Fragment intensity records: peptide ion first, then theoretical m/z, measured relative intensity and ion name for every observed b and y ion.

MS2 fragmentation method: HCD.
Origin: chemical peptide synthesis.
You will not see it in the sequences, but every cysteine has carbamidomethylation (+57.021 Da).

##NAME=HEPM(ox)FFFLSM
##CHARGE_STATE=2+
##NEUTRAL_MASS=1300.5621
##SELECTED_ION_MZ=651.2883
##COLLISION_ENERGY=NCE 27
MZ        rel_int   Ion
=============================
150.058   42        y1
237.090   89        y2
267.109   8         b2
329.636   5         b5^2
350.174   6         y3
403.171   28        b6^2
476.705   16        b7^2
533.247   6         b8^2
576.763   10        b9^2
658.265   28        b5
805.334   48        b6
952.402   100       b7
1065.486  72        b8
1152.518  11        b9
$$$$

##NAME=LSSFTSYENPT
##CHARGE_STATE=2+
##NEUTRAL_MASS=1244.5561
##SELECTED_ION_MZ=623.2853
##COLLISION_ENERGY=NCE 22
MZ        rel_int   Ion
=============================
201.123   15        b2
217.118   100       y2
288.155   6         b3
331.161   18        y3
435.224   7         b4
811.347   11        y7
915.409   10        b8
1029.452  48        b9
$$$$

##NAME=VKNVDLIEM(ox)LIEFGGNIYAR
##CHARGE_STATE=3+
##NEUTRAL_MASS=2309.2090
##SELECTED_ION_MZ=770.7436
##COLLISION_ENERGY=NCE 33
MZ        rel_int   Ion
=============================
175.119   14        y1
228.171   5         b2
246.156   6         y2
342.214   6         b3
409.219   17        y3
441.282   5         b4
449.233   2         y8^2
522.303   11        y4
529.781   19        b9^2
556.309   8         b5
586.323   5         b10^2
636.346   6         y5
669.393   11        b6
693.368   23        y6
750.389   75        y7
782.477   15        b7
897.458   72        y8
911.520   9         b8
1026.500  100       y9
1058.555  21        b9
1139.584  19        y10
1171.639  18        b10
1252.668  2         y11
$$$$

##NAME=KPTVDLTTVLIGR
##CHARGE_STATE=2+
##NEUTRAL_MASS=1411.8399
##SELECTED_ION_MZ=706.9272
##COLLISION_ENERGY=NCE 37
MZ        rel_int   Ion
=============================
175.119   63        y1
226.155   66        b2
232.140   19        y2
327.203   11        b3
458.309   11        y4
658.425   20        y6
759.472   53        y7
872.556   67        y8
987.583   100       y9
1086.652  65        y10
1187.699  69        y11
1284.752  79        y12
$$$$

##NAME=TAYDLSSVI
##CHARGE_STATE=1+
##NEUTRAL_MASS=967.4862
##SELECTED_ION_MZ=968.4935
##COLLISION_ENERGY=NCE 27
MZ        rel_int   Ion
=============================
173.092   24        b2
336.155   14        b3
451.182   100       b4
564.266   72        b5
651.298   30        b6
738.330   25        b7
837.399   22        b8
$$$$

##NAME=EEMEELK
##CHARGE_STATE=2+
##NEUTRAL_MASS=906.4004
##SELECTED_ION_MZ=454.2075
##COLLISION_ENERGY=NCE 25
MZ        rel_int   Ion
=============================
147.113   31        y1
259.092   22        b2
260.197   45        y2
325.165   48        y5^2
389.239   48        y3
389.686   1         y6^2
390.133   13        b3
518.282   88        y4
648.218   1         b5
649.323   100       y5
778.365   7         y6
$$$$

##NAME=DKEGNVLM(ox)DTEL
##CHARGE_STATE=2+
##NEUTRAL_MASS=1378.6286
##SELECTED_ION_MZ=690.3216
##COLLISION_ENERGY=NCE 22
MZ        rel_int   Ion
=============================
132.102   15        y1
244.129   14        b2
261.145   18        y2
362.192   6         y3
373.172   7         b3
430.193   4         b4
452.216   1         b8^2
477.219   12        y4
509.729   2         b9^2
544.236   11        b5
560.253   31        b10^2
624.255   27        y5
624.774   100       b11^2
632.808   2         y11^2
643.305   48        b6
737.339   37        y6
756.389   34        b7
836.407   6         y7
903.424   26        b8
950.450   2         y8
1007.471  4         y9
1018.451  13        b9
1119.499  34        b10
1136.514  10        y10
1248.541  22        b11
$$$$

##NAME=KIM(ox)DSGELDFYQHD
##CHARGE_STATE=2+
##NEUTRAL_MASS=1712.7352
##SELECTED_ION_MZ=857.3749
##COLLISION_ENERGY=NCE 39
MZ        rel_int   Ion
=============================
134.045   2         y1
242.186   5         b2
271.104   100       y2
389.222   4         b3
399.162   6         y3
504.249   4         b4
562.226   8         y4
709.294   6         y5
777.345   6         b7
824.321   5         y6
1005.456  10        b9
1152.524  2         b10
1210.501  2         y10
$$$$

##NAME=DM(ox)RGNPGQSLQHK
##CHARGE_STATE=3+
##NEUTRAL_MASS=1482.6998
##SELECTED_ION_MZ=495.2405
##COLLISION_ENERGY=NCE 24
MZ        rel_int   Ion
=============================
147.113   14        y1
263.161   7         y4^2
284.172   15        y2
295.621   17        b5^2
306.677   16        y5^2
344.148   8         b6^2
370.706   10        y6^2
372.658   70        b7^2
412.230   10        y3
436.688   37        b8^2
447.743   90        y8^2
480.204   20        b9^2
525.314   22        y4
590.235   91        b5
612.346   100       y5
669.304   8         b12^2
740.405   40        y6
744.309   28        b7
797.426   12        y7
872.368   7         b8
894.479   7         y8
959.400   5         b9
$$$$

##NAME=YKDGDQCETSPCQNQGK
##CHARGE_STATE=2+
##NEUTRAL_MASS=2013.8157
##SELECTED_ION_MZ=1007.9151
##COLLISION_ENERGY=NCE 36
MZ        rel_int   Ion
=============================
204.134   32        y2
292.166   33        b2
332.193   21        y3
407.193   17        b3
446.236   53        y4
574.294   16        y5
579.241   15        b5
707.299   14        b6
734.325   18        y6
831.378   100       y7
918.410   35        y8
1019.457  20        y9
1148.500  10        y10
1184.452  20        b10
$$$$

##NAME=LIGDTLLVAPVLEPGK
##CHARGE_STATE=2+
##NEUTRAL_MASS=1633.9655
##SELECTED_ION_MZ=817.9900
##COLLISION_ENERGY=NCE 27
MZ        rel_int   Ion
=============================
147.113   3         y1
204.134   2         y2
227.175   25        b2
284.197   5         b3
301.187   60        y3
399.224   18        b4
430.230   12        y4
500.271   47        b5
543.314   10        y5
613.356   44        b6
726.440   19        b7
739.435   65        y7
761.448   2         y15^2
810.472   100       y8
825.508   18        b8
896.545   11        b9
909.540   93        y9
1022.624  73        y10
1092.666  2         b11
1135.708  23        y11
1236.756  15        y12
1334.793  5         b13
1351.783  5         y13
1408.805  38        y14
$$$$

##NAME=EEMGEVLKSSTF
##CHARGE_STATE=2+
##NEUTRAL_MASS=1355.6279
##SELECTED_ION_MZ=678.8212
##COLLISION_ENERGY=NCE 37
MZ        rel_int   Ion
=============================
166.086   100       y1
259.092   98        b2
267.134   33        y2
441.198   5         y4
447.154   8         b4
569.293   70        y5
682.377   34        y6
781.445   19        y7
910.488   5         y8
967.509   15        y9
1098.550  6         y10
$$$$

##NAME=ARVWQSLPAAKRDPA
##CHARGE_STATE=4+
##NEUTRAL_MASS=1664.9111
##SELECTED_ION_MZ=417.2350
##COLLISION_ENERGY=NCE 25
MZ        rel_int   Ion
=============================
187.108   2         y2
228.146   9         b2
257.150   10        b4^2
321.180   4         b5^2
327.214   12        b3
364.696   3         b6^2
413.233   100       y8^2
469.775   9         y9^2
513.291   53        y10^2
513.293   53        b4
532.299   6         y14^3
577.320   8         y11^2
641.352   3         b5
657.368   4         y6
728.384   13        b6
728.405   13        y7
825.458   11        y8
$$$$

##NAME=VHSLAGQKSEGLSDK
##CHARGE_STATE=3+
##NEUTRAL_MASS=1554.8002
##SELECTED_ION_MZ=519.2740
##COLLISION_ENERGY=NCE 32
MZ        rel_int   Ion
=============================
147.113   16        y1
237.135   69        b2
262.140   10        y2
324.167   10        b3
349.172   14        y3
368.180   2         y7^2
432.227   6         y8^2
437.251   3         b4
454.751   1         b9^2
462.256   4         y4
496.256   1         y9^2
508.288   8         b5
519.272   76        b10^2
519.277   76        y5
524.767   9         y10^2
560.286   25        y11^2
565.309   5         b6
604.325   1         b12^2
616.828   13        y12^2
648.320   13        y6
660.344   100       y13^2
693.368   7         b7
705.355   3         b14^2
728.873   10        y14^2
735.352   47        y7
821.463   1         b8
863.447   13        y8
991.505   1         y9
1048.527  7         y10
1119.564  7         y11
$$$$